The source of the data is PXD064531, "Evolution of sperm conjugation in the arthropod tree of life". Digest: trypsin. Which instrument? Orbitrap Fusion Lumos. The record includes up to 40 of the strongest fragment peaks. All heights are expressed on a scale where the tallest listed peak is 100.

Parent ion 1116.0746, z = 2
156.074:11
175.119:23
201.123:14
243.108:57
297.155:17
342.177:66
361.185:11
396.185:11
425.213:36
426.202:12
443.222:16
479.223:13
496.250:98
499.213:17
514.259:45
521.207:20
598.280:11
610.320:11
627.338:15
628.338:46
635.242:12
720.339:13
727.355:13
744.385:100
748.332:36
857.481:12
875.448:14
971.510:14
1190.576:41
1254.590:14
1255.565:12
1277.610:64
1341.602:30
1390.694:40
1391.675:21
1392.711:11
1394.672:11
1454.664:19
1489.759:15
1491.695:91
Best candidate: (+57.02)-ANVTALLPMYENLPSENAVK (prob. 75%)
Precursor neutral mass: 2230.135 Da
Fragment annotation:
- internal VT, 201.123
- b2, 243.108
- b3, 342.177
- b4-H2O, 425.213
- b4-NH3, 426.202
- b4, 443.222
- b5-H2O, 496.250
- internal PSENA, 499.213
- b5, 514.259
- internal PMYE, 521.207
- internal PSENAV, 598.280
- b6-NH3, 610.320
- b6, 627.338
- internal PMYEN, 635.242
- y7-NH3, 727.355
- y7, 744.385
- internal PMYENL, 748.332
- y8, 857.481
- y9, 971.510
- y12, 1394.672
- y13, 1491.695